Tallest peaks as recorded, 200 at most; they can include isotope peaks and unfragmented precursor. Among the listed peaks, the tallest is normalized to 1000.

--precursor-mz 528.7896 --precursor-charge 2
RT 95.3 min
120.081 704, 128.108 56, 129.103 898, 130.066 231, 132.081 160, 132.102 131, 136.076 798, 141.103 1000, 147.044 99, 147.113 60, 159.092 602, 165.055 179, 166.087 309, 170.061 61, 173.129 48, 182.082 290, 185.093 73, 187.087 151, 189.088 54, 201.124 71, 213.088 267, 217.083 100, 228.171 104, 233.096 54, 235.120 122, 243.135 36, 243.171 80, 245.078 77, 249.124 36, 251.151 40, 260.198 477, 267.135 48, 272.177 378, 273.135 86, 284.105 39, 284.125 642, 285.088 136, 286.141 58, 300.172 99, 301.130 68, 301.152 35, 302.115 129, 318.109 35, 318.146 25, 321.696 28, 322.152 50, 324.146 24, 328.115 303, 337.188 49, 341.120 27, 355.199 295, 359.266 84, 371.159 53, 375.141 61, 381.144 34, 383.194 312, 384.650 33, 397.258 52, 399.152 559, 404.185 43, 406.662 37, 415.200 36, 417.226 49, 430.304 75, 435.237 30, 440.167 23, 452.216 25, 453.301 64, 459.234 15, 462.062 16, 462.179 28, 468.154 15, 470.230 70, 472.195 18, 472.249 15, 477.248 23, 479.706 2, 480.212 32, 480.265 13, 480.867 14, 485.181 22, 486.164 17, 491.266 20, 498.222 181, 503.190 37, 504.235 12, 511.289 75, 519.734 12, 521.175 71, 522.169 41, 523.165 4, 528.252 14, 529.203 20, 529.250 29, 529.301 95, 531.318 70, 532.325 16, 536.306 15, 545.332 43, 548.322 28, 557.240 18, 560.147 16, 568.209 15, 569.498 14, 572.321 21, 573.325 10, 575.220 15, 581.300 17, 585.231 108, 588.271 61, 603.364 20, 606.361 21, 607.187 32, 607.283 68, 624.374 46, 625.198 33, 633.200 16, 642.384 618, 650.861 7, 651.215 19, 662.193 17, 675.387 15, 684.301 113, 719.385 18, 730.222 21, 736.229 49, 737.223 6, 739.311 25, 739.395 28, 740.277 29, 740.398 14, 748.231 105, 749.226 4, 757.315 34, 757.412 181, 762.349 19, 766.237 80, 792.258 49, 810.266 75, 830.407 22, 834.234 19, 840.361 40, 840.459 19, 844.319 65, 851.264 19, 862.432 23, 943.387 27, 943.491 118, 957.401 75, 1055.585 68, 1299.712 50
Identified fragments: 284.125: internal PDA, 642.384: y6+, 159.092: immonium W, 399.152: internal DPDA, 260.198: y2+, 272.177: a2+, 383.194: internal PDAV, 328.115: internal DPD, 757.412: y7+, 132.102: y1+, 943.491: y8+, 300.172: b2+, 359.266: y3+, 243.171: y2-NH3+, 511.289: internal PDAVK, 430.304: y4+, 286.141: internal DAV, 624.374: y6-H2O+, 545.332: y5+, 415.200: b3+, 321.696: y6++, 739.395: y7-H2O+, 472.249: y8++, 740.398: y7-H2O+ isotope
Assignment: IWDPDAVKI (confidence 99%)
PTMs: none; Formula: C50H77N11O14; Monoisotopic mass: 1055.5651 Da; Protein's organism: Homo sapiens

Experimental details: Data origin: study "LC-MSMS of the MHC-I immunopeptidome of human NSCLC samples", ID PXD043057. The sample analysed here came from Homo sapiens. Frozen tumor tissue homogenized in CHAPS lysis buffer; MHC I complexes immunoprecipitated with W6/32 antibody beads, acid-eluted, peptides desalted on C18 stage tips; label-free nanoLC-MS/MS (C18, positive mode) on Q Exactive HF or Orbitrap Exploris 480. There was no protease digestion in this experiment.